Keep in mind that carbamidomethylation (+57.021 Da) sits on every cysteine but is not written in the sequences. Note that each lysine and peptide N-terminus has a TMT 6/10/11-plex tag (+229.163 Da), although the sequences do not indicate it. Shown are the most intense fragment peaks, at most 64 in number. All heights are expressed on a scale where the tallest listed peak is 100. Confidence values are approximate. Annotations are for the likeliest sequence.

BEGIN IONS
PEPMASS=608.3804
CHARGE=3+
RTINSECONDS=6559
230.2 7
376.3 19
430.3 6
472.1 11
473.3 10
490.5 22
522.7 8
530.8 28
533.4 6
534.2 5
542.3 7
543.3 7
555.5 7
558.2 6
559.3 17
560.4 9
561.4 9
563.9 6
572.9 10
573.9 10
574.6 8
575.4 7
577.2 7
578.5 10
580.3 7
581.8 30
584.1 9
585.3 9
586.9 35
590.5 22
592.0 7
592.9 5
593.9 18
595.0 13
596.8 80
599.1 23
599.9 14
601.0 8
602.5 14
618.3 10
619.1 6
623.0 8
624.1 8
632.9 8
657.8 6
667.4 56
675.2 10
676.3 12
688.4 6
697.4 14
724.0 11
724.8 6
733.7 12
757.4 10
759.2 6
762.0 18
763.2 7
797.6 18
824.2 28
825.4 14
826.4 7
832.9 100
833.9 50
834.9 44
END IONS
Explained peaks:
832.9 → y3
833.9 → y3 isotope
490.5 → y4^2
376.3 → y1
762.0 → y9^2
559.3 → b3
697.4 → y8^2
602.5 → precursor-H2O^3
733.7 → y2
757.4 → b5
632.9 → y7^2
430.3 → b2
ID: AEEVVSFVKK
Confidence: 99%
Modified residues: only the fixed ones
Molecular formula: C76[13C]12H146N15[15N]3O22
Calculated mass: 1822.1173 Da
Precursor error: +1.2 ppm
Backbone bonds with an ion: 8 of 9
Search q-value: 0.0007
Taxon: Homo sapiens
Order not fixed by the main ion series: none

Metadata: This sample is of Homo sapiens origin. Recorded for this sample: run type: fraction series; material: hiPSC-derived pancreatic endocrine cells and adult pancreatic islets (mixed in TMT pool); extract: basic pH reversed-phase peptide fraction. Digestion was done with trypsin. How were the spectra acquired? On Orbitrap Fusion, using CID. Low-resolution MS/MS; allow 0.5 m/z on fragment masses.